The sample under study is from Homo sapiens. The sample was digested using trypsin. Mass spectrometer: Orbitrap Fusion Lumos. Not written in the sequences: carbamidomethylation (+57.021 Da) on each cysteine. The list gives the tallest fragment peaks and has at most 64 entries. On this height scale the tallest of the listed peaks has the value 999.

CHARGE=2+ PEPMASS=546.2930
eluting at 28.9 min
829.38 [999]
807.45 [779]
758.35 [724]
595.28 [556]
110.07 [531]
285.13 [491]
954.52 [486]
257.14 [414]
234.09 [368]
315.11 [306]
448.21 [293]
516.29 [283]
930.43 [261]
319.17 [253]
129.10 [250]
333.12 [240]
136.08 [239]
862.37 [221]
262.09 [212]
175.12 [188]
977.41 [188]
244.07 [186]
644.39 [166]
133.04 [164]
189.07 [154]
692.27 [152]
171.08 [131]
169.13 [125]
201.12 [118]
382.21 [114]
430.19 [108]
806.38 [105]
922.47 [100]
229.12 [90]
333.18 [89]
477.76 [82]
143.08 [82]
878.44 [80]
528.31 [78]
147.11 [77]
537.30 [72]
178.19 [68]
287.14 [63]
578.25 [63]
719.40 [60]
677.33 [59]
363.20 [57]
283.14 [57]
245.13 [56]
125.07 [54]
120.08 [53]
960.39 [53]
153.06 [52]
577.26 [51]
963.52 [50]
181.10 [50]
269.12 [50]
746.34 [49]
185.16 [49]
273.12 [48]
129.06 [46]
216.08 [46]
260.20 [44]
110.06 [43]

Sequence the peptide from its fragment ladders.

The neutral mass is 1090.571 Da for the 2+ precursor at m/z 546.2930.

y ladder (C-terminus first), start = water + proton (19.018):
y1 175.12: +156.10 = R
y? 516.29: +341.17 = a gap, not read here
y? 644.39: +128.10 = K
y? 807.45: +163.06 = Y
y? 954.52: +147.07 = F
Last y -> MH+ (whole peptide): 137.06 = H

The steps fix HFYK[gap 341.17]R, where a mass stands for residues that they leave open.

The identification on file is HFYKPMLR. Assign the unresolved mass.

341.17 = PML (calculated 341.177)
Its calculated mass is 1090.575 Da, and the precursor gives 1090.571.

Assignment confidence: 99%
Explained peaks: 110.07: H immonium, 120.08: F immonium, 136.08: Y immonium, 175.12: y1, 257.14: a2, 285.13: b2, 430.19: b3-18, 477.76: y7(2+), 516.29: y4, 644.39: y5, 807.45: y6, 954.52: y7